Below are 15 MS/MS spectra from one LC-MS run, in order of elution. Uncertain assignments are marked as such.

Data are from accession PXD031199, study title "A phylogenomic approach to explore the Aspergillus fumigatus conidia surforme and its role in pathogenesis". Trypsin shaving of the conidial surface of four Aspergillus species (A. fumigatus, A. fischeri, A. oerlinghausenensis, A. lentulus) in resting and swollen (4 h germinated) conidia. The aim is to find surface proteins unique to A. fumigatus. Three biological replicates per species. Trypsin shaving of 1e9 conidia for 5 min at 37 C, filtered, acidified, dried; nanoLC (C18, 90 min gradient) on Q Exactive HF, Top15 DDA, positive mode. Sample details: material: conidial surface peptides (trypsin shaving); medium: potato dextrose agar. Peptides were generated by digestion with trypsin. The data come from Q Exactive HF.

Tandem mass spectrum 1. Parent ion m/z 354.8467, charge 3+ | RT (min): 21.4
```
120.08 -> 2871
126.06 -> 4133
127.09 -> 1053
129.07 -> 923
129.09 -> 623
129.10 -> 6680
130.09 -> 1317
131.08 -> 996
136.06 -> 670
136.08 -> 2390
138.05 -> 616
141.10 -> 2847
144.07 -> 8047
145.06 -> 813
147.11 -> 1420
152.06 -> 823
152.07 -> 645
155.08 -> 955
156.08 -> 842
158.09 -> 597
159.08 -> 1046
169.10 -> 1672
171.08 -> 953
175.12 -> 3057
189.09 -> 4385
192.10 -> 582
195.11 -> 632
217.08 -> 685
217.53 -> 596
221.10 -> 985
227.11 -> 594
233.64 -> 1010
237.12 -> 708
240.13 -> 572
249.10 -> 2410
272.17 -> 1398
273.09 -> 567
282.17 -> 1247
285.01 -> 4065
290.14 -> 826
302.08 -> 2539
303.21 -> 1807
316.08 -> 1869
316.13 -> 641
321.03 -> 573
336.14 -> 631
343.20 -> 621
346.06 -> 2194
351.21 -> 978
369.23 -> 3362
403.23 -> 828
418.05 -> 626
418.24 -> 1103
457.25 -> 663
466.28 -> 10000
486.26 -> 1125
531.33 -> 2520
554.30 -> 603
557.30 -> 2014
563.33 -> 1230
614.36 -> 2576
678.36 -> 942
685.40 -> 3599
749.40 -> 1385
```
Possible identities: {"DTPAM[Oxidation]IDRK": "90%"}
PTMs: oxidation on M5
Theoretical neutral mass: 1061.5175 Da
Mass error: +0.7 ppm
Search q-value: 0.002
Matched peaks: 129.10 (y1-H2O), 189.09 (a2), 685.40 (y6-CH4SO), 614.36 (y5-CH4SO), 531.33 (y4), 303.21 (y2), 147.11 (y1), 749.40 (y6), 130.09 (y1-NH3), 418.24 (y3), 678.36 (y5), 217.08 (b2)

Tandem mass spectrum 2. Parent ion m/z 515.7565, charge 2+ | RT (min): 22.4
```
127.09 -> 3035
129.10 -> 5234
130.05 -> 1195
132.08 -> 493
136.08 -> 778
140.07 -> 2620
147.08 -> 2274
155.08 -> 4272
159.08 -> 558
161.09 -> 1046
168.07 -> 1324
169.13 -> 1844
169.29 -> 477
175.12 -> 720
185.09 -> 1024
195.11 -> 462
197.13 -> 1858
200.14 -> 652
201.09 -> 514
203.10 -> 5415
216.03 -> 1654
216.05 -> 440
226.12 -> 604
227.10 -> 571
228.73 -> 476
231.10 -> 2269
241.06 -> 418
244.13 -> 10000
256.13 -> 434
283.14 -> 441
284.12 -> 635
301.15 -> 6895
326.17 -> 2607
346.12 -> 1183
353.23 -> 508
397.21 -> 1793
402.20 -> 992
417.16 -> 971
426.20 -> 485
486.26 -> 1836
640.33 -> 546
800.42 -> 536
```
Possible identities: {"TEDAKPVEAA": "70%"}
Matched peaks: 203.10 (a2), 231.10 (b2), 486.26 (y5), 346.12 (b3), 161.09 (y2), 417.16 (b4), 800.42 (y8)

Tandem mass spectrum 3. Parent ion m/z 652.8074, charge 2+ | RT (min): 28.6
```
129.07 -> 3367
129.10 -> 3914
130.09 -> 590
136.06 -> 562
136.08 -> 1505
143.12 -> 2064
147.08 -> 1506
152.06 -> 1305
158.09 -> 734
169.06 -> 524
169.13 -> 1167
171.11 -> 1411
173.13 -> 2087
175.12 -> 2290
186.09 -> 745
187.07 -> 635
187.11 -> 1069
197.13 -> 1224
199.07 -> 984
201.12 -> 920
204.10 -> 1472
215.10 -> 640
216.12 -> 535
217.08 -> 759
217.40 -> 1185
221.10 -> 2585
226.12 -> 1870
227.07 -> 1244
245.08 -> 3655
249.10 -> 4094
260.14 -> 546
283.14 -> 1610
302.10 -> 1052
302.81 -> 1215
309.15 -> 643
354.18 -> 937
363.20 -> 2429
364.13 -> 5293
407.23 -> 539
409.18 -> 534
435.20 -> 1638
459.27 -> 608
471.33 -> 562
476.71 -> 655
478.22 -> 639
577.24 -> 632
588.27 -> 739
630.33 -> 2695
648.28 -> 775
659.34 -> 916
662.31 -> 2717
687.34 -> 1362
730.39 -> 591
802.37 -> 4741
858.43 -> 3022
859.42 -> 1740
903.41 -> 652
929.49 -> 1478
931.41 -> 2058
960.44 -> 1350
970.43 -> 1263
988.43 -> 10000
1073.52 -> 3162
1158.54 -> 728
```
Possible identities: {"AGDRTSVDEGIGAG": "99%"}
PTMs: none
Theoretical neutral mass: 1303.6004 Da
Mass error: -0.1 ppm
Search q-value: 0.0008
Matched peaks: 988.43 (b10), 802.37 (b8), 129.07 (b2), 931.41 (b9), 147.08 (y2), 204.10 (y3), 687.34 (b7), 960.44 (a10), 970.43 (b10-H2O), 302.10 (int(DEG)), 659.34 (a7), 186.09 (y3-H2O), 588.27 (b6), 1158.54 (b12), 903.41 (a9)

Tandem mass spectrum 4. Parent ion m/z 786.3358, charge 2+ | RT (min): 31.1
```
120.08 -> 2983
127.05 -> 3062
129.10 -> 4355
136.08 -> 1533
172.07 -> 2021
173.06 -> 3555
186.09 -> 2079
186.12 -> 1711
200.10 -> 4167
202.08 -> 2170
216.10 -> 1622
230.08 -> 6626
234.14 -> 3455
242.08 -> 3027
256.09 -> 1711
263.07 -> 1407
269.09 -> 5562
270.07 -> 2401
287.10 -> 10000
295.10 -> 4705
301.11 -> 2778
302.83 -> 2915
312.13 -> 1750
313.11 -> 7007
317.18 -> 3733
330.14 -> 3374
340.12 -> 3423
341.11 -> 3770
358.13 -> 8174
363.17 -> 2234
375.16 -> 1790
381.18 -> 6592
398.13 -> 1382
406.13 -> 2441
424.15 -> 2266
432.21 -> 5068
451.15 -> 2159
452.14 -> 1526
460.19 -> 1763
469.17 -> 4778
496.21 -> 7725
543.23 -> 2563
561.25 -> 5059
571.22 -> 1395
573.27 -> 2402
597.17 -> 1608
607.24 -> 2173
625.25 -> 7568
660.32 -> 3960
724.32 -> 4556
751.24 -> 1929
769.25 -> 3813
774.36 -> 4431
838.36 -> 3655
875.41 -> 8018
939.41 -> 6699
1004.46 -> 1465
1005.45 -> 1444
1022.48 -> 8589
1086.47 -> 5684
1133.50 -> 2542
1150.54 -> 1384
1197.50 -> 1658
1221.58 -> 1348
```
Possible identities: {"GN[Deamidated]NAQFTNVEDM[Oxidation]SK": "85%", "GNN[Deamidated]AQFTNVEDM[Oxidation]SK": "10%"}
PTMs: deamidation on N2 and oxidation on M12
Theoretical neutral mass: 1570.6570 Da
Mass error: +0.1 ppm
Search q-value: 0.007
Matched peaks (top candidate): 287.10 (b3), 1022.48 (y9-CH4SO), 358.13 (b4), 875.41 (y8-CH4SO), 496.21 (y4), 625.25 (y5), 939.41 (y8), 230.08 (int(N[Deamidated]N)), 381.18 (y3), 1086.47 (y9), 269.09 (b3-H2O), 432.21 (y4-CH4SO), 561.25 (y5-CH4SO), 469.17 (b5-NH3), 724.32 (y6), 774.36 (y7-CH4SO), 129.10 (y1-H2O), 200.10 (int(AQ)), 660.32 (y6-CH4SO), 341.11 (b4-NH3), 317.18 (y3-CH4SO), 838.36 (y7), 173.06 (b2), 234.14 (y2), 340.12 (b4-H2O), 330.14 (a4), 120.08 (F immonium), 301.11 (int(N[Deamidated]NA)), 270.07 (b3-NH3), 363.17 (y3-H2O), 607.24 (y5-H2O), 202.08 (int(N[Deamidated]N-CO)), 186.09 (int(NA)), 1197.50 (y10-NH3), 216.10 (int(TN)), 263.07 (int(DM[Oxidation])), 1150.54 (y10-CH4SO)

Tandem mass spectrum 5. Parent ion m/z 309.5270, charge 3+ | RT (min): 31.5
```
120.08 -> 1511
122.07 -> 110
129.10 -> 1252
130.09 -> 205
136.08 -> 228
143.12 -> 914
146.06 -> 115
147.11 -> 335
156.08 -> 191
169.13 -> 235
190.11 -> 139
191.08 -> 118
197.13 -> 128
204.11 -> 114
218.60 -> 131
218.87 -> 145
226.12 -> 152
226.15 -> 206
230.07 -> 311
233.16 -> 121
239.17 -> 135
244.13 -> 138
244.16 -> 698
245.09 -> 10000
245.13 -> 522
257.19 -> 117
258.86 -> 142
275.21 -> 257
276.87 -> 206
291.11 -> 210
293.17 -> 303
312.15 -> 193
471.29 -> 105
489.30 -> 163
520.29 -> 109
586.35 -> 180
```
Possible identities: unassigned

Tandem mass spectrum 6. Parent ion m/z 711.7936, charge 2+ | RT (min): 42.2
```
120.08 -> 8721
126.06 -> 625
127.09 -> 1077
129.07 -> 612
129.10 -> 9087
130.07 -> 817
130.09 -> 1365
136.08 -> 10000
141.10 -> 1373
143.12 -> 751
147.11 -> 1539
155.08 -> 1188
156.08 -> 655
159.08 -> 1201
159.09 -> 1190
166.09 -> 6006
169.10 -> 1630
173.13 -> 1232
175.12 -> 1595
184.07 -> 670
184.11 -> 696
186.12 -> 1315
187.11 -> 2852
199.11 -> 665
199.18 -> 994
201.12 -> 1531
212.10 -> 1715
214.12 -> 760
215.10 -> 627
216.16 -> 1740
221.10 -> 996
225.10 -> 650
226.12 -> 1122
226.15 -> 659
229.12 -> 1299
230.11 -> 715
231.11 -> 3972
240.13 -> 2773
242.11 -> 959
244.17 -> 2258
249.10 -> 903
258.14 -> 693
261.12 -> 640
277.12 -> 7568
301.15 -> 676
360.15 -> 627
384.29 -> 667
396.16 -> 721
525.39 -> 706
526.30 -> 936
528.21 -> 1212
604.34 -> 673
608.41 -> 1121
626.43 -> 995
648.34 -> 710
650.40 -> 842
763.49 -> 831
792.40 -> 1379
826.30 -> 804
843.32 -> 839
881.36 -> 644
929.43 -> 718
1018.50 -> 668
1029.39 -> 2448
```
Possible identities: {"GPSGNDGGNSADVEF": "80%"}
Matched peaks: 120.08 (F immonium), 277.12 (y2-H2O), 166.09 (y1), 1029.39 (b12), 528.21 (b6), 155.08 (b2), 127.09 (a2), 242.11 (b3), 843.32 (b10), 826.30 (b10-NH3), 214.12 (a3)

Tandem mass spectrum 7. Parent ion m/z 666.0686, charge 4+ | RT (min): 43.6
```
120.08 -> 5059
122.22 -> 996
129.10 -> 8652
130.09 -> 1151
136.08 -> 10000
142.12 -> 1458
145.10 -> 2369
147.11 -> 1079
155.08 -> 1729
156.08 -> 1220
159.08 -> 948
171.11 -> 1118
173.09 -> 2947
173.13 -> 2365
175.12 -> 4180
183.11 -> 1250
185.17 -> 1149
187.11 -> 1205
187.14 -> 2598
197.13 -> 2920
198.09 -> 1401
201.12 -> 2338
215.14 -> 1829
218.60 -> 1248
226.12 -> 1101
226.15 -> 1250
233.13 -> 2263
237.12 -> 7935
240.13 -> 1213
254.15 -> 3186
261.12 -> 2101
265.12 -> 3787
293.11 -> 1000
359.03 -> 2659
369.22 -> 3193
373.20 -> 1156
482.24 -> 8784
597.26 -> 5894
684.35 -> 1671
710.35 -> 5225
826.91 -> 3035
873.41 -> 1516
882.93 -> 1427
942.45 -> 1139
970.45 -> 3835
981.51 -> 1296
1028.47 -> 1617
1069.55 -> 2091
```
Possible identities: {"ATVTYEGGQTSQRPSQPYIDYGSR": "90%"}
PTMs: none
Theoretical neutral mass: 2660.2467 Da
Mass error: -0.5 ppm
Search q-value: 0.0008
Matched peaks: 136.08 (Y immonium), 482.24 (y4), 597.26 (y5), 710.35 (y6), 175.12 (y1), 970.45 (y8), 254.15 (b3-H2O), 173.09 (b2), 145.10 (a2), 155.08 (b2-H2O), 873.41 (y7)

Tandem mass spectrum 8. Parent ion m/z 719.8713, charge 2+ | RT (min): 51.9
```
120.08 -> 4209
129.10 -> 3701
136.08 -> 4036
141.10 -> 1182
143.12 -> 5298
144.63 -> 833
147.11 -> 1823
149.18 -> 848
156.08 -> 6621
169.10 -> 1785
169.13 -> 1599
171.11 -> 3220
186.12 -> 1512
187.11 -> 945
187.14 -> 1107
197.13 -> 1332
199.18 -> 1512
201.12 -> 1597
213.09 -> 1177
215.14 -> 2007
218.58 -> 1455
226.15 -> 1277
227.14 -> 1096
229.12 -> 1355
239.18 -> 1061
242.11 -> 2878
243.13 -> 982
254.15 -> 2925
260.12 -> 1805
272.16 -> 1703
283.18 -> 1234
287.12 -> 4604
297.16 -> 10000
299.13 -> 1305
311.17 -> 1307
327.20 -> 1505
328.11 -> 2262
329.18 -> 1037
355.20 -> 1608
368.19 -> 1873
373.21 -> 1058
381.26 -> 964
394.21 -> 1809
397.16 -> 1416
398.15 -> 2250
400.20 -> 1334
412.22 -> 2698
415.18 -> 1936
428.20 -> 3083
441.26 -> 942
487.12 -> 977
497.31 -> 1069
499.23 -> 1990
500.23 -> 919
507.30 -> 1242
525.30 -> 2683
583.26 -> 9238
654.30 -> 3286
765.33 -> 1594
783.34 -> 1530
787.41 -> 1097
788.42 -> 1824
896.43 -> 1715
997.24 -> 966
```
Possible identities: {"GLTGTLIEAPAQMH": "95%"}
PTMs: none
Theoretical neutral mass: 1437.7286 Da
Mass error: -0.4 ppm
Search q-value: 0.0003
Matched peaks: 297.16 (int(PAQ)), 583.26 (y5), 156.08 (y1), 143.12 (a2), 287.12 (y2), 654.30 (y6), 171.11 (b2), 428.20 (int(PAQM)), 254.15 (b3-H2O), 242.11 (int(TGT-H2O)), 412.22 (b5-H2O), 525.30 (b6-H2O), 398.15 (y3-NH3), 415.18 (y3), 368.19 (int(APAQ)), 260.12 (int(TGT)), 896.43 (y8), 272.16 (b3), 765.33 (y7-H2O), 783.34 (y7), 397.16 (y3-H2O), 311.17 (b4-H2O), 373.21 (int(LTGT)), 329.18 (b4)

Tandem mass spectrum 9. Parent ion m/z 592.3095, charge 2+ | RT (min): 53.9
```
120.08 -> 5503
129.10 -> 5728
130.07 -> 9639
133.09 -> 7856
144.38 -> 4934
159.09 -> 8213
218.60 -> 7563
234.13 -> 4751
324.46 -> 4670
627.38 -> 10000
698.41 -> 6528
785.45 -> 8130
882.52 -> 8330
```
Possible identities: {"WDPSAPERIL": "90%"}
PTMs: none
Theoretical neutral mass: 1182.6033 Da
Mass error: +0.9 ppm
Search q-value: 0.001
Matched peaks: 627.38 (y5), 882.52 (y8), 159.09 (W immonium), 785.45 (y7), 698.41 (y6)

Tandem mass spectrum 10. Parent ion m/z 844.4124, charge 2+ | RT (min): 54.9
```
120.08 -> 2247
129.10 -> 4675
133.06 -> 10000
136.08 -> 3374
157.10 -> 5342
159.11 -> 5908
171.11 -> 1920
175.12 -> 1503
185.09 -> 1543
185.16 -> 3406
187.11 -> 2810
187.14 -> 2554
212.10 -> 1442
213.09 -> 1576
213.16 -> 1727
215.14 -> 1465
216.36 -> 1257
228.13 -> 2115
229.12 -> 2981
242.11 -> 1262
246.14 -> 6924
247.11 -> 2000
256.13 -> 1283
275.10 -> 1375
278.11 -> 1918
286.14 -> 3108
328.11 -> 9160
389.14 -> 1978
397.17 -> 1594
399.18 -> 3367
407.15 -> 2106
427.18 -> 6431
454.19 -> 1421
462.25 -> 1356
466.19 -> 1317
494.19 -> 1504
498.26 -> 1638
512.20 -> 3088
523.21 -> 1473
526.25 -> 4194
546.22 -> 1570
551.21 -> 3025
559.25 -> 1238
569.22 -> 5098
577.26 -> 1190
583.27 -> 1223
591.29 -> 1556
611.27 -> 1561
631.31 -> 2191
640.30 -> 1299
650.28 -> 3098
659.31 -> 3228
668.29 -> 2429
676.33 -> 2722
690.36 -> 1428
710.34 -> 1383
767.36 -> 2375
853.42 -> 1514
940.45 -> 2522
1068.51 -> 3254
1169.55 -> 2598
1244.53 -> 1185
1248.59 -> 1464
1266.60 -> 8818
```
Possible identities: {"GVEYNIGPSPDDVVIN": "85%"}
PTMs: none
Theoretical neutral mass: 1686.8101 Da
Mass error: +0.1 ppm
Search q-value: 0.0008
Matched peaks: 133.06 (y1), 328.11 (int(PDD)), 246.14 (y2), 427.18 (int(PDDV)), 157.10 (b2), 129.10 (a2), 526.25 (int(PDDVV)), 136.08 (Y immonium), 659.31 (b6-NH3), 286.14 (b3), 512.20 (int(PSPDD)), 229.12 (y2-NH3), 676.33 (b6), 228.13 (y2-H2O), 407.15 (int(EYN)), 397.17 (int(PSPD)), 546.22 (b5-NH3), 611.27 (int(PSPDDV)), 242.11 (int(GPS)), 1244.53 (b12)

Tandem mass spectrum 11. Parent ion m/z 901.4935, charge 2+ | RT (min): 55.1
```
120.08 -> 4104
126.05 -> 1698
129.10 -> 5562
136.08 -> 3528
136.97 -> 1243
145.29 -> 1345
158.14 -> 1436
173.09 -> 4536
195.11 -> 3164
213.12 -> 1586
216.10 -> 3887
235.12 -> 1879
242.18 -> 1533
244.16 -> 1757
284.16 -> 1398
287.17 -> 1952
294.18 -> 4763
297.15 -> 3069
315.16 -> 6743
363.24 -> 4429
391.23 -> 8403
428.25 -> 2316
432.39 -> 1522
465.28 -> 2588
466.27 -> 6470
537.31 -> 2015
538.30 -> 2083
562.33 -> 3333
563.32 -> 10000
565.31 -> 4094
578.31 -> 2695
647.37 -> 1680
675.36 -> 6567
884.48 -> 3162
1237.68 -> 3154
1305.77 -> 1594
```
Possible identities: {"NTVIHPPPVFHPPPVPG": "90%"}
PTMs: none
Theoretical neutral mass: 1800.9675 Da
Mass error: +2.7 ppm
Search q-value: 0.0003
Matched peaks: 563.32 (y6), 391.23 (int(PPPV)), 315.16 (b3), 675.36 (int(PPPVFH)), 466.27 (y5), 294.18 (int(PPV)), 173.09 (y2), 120.08 (F immonium), 565.31 (b5), 216.10 (b2), 195.11 (int(PP)), 1237.68 (y12), 297.15 (b3-H2O), 578.31 (int(PPVFH)), 428.25 (b4), 538.30 (int(PPPVF)), 537.31 (a5), 287.17 (a3), 235.12 (int(HP))

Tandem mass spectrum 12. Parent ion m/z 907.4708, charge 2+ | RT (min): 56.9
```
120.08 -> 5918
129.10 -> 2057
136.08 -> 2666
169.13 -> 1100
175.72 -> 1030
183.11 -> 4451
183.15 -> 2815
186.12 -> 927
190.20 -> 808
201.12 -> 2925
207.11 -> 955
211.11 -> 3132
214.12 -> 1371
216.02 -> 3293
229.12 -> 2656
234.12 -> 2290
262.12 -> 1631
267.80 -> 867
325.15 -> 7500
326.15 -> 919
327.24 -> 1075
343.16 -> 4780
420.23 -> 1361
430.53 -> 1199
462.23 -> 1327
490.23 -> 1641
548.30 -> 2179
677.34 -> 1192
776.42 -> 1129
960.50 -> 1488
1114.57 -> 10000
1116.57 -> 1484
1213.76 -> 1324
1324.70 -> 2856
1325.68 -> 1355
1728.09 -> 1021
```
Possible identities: {"EVNFPLPGPSVEGSLSGK": "90%"}
PTMs: none
Theoretical neutral mass: 1812.9258 Da
Mass error: +0.7 ppm
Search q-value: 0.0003
Matched peaks: 1114.57 (y12), 325.15 (b3-H2O), 120.08 (F immonium), 343.16 (b3), 211.11 (b2-H2O), 201.12 (a2), 1324.70 (y14), 229.12 (b2), 234.12 (int(NF-CO)), 548.30 (y6), 129.10 (y1-H2O), 490.23 (b4), 262.12 (int(NF)), 960.50 (y10), 214.12 (int(VN)), 462.23 (a4), 677.34 (y7), 776.42 (y8), 186.12 (y2-H2O)

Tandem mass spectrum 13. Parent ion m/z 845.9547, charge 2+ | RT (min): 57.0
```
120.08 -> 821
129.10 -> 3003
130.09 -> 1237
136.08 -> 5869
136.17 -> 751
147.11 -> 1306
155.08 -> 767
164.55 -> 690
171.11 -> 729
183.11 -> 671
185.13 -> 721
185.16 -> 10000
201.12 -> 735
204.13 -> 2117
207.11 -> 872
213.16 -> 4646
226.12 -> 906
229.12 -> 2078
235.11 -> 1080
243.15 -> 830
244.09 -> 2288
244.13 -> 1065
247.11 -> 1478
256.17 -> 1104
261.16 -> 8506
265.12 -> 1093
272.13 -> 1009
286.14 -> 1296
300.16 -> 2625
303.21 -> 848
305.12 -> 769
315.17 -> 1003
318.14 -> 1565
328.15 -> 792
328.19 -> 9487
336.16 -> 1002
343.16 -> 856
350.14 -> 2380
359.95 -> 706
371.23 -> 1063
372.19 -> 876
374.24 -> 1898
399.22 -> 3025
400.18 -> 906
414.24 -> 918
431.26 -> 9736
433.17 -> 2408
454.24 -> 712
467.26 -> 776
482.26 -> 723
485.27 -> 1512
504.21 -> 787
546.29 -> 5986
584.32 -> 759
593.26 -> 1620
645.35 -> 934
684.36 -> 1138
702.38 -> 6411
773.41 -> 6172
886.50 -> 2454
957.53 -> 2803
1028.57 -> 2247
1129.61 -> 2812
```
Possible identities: {"VVDAYTAALAAVDGIGGK": "90%"}
PTMs: none
Theoretical neutral mass: 1689.8938 Da
Mass error: +0.6 ppm
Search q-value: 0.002
Matched peaks: 431.26 (y5), 261.16 (y3), 546.29 (y6), 136.08 (Y immonium), 129.10 (y1-H2O), 350.14 (int(DAY)), 204.13 (y2), 374.24 (y4), 318.14 (int(AYT-H2O)), 147.11 (y1), 286.14 (int(VDA)), 130.09 (y1-NH3), 256.17 (int(AAL)), 244.13 (y3-NH3), 272.13 (int(VDG)), 336.16 (int(AYT)), 645.35 (y7), 414.24 (y5-NH3), 343.16 (int(AVDG)), 243.15 (y3-H2O)

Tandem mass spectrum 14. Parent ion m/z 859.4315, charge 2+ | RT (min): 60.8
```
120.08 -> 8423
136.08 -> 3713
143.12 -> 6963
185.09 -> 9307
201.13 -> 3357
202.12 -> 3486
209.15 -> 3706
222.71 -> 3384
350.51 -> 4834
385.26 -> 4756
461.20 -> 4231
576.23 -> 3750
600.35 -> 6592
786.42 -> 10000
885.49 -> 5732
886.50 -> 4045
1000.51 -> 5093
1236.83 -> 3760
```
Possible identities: {"AVSPSFEDVWSQPRL": "90%"}
PTMs: none
Theoretical neutral mass: 1716.8471 Da
Mass error: +0.8 ppm
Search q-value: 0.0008
Matched peaks: 786.42 (y6), 185.09 (int(SP)), 120.08 (F immonium), 143.12 (a2), 600.35 (y5), 885.49 (y7), 1000.51 (y8), 385.26 (y3), 461.20 (int(PSFE)), 576.23 (int(PSFED))

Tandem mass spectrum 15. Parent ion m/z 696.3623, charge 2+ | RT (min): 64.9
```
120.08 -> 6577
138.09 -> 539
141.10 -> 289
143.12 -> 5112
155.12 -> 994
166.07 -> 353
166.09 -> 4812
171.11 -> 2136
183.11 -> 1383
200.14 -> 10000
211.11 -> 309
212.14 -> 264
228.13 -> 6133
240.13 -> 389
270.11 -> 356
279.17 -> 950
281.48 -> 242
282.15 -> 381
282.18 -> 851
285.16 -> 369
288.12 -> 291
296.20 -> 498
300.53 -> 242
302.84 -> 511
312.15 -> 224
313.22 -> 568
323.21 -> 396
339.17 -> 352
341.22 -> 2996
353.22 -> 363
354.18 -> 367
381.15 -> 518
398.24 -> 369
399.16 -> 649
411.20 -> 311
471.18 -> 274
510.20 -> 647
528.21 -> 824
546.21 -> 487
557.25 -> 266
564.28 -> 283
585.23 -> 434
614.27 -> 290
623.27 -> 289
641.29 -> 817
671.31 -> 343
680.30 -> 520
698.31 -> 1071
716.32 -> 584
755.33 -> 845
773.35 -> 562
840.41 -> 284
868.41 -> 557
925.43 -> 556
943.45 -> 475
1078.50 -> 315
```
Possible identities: {"NLIGGGSGTEGLGLF": "85%"}
PTMs: none
Theoretical neutral mass: 1390.7092 Da
Mass error: +0.6 ppm
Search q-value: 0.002
Matched peaks: 200.14 (a2), 120.08 (F immonium), 228.13 (b2), 143.12 (int(IG-CO)), 166.09 (y1), 341.22 (b3), 171.11 (int(IG)), 279.17 (y2), 313.22 (a3), 868.41 (b10-H2O), 925.43 (b11-H2O), 943.45 (b11), 323.21 (b3-H2O), 398.24 (b4), 285.16 (int(IGGG)), 270.11 (int(GTE-H2O)), 211.11 (b2-NH3), 288.12 (int(GTE))